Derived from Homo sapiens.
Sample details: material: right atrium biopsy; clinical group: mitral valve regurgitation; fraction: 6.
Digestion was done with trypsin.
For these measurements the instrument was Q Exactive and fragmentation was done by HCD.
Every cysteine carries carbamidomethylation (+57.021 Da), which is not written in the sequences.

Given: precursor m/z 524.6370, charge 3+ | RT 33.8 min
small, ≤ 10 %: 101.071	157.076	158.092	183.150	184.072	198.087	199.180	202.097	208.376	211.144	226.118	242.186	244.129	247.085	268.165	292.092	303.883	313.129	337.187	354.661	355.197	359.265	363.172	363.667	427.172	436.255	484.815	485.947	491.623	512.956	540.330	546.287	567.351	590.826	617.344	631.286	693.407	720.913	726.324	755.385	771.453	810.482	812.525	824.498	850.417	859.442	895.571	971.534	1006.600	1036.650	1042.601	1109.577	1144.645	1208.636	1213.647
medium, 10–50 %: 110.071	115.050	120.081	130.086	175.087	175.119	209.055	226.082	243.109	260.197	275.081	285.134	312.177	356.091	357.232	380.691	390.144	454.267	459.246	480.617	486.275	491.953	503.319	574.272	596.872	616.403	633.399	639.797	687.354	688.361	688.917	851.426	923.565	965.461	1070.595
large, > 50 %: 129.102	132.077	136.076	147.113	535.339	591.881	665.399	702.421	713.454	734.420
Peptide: NQM[Oxidation]ITRVPLGSVIK, probability 99%
Modifications: oxidation on M3
Elemental formula: C68H122N20O20S
Monoisotopic mass: 1570.8865 Da
Intensity explained: 44%
Cleavages seen: 11 of 13
Protein match: Amine oxidase [flavin-containing] B (MAOB, P27338)
Species: Homo sapiens
Order taken from the database: N1-Q2, G10-S11
Peak annotations:
immonium Q	101.07
y1-H2O	129.10
y1-NH3	130.09
y1	147.11
b2-NH3	226.08
internal GSV-H2O	226.12
y2-H2O	242.19
b2	243.11
internal GSV	244.13
y2	260.20
internal PLG	268.17
internal PLGS	355.20
y7++	357.23
y3	359.27
b6++	380.69
b3	390.14
internal PLGSV	454.27
y9++	484.82
y5	503.32
y10++	535.34
internal PLGSVI	567.35
y11++	591.88
y6	616.40
y12-CH4SO++	633.40
y12++	665.40
y7	713.45
y13-NH3++	720.91
y8	812.53
b7	859.44
b10-NH3	1109.58